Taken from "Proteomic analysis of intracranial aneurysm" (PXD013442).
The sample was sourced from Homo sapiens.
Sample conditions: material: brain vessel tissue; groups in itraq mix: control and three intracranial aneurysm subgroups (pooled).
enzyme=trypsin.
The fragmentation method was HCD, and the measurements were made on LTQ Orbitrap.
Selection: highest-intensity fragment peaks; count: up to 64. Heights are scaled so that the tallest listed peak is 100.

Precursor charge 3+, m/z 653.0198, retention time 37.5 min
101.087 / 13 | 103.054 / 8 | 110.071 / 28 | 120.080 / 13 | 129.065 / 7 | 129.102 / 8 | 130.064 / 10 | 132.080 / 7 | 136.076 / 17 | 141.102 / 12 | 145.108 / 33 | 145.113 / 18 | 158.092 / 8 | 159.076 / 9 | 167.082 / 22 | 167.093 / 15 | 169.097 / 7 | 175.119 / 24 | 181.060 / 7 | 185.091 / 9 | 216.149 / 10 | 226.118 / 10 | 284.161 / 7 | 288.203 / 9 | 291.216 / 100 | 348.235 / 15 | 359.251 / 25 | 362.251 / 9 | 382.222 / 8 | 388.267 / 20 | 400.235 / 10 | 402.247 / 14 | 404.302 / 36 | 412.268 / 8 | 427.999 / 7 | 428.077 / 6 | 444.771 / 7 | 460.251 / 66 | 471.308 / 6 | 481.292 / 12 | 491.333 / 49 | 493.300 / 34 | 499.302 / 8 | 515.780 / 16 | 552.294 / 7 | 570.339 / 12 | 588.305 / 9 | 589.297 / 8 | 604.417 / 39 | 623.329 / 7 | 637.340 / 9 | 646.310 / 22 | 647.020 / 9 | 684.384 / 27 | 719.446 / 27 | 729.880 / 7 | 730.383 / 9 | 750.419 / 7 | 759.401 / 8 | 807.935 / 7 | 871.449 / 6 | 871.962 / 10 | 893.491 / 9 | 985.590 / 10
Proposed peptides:
#1 (+144.10)-APSVANVGSHC(+71.04)DLSLK(+144.10), 0.75
#2 none of these, 0.25
Annotated peaks:
y1 291.216
y2 404.302
y3 491.333
y4 604.417
y5 719.446
y6 893.491
y7^2+ 515.780
y10^2+ 637.340
y12^2+ 729.880
b1 216.149
b3 400.235
b4 499.302
b5 570.339
b6 684.384
b3-18 382.222
b4-18 481.292
a4 471.308
parent-18^3+ 647.020
internal PS-18 167.082
internal PS 185.091
internal PSV 284.161
imm. H 110.071
y12^2+ isotope 730.383